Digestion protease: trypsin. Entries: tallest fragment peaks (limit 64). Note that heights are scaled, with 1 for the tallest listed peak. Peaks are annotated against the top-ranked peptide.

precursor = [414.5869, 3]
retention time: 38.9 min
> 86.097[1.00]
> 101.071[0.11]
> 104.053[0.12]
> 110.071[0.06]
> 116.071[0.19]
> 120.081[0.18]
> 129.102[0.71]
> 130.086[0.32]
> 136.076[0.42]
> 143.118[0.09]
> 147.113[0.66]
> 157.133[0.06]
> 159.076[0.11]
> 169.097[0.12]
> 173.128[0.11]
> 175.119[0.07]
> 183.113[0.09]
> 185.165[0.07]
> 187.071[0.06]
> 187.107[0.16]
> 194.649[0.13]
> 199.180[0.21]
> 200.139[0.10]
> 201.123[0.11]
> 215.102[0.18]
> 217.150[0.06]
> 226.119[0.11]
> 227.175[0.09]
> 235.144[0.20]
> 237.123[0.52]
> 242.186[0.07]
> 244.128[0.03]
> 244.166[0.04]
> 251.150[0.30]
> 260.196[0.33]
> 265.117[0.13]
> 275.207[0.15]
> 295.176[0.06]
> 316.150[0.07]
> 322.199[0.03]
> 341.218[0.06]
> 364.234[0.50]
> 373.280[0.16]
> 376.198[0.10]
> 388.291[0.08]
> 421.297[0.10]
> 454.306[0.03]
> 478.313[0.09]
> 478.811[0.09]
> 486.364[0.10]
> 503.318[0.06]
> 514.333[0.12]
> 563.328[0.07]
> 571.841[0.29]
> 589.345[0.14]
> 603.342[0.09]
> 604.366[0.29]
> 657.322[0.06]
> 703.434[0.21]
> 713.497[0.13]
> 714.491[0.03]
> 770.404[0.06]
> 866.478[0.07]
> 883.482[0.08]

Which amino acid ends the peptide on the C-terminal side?
K (lysine).

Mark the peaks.
147.113: y1 +K
260.196: y2 +I
373.280: y3 +L
486.364: y4 +L
713.497: y6 +NL
421.297: y7++ +K
478.811: y8++ +D
514.333: y9++ +A
571.841: y10++ +D
215.102: b2 +VD
129.102: y1-H2O
130.086: y1-NH3
242.186: y2-H2O
563.328: y10-NH3++
187.107: a2
341.218: internal NLL
86.097: immonium L/I

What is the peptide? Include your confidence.
VDADKNLLLIK [99%]

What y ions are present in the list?
y1, y2, y3, y4, y6, y7, y8, y9 and y10.

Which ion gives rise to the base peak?
For m/z 86.097, the assignment is immonium L/I: the immonium ion of leucine or isoleucine.

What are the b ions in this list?
b2.

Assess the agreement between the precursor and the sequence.
Compared with the calculated m/z (414.5870), the error amounts to -0.2 ppm.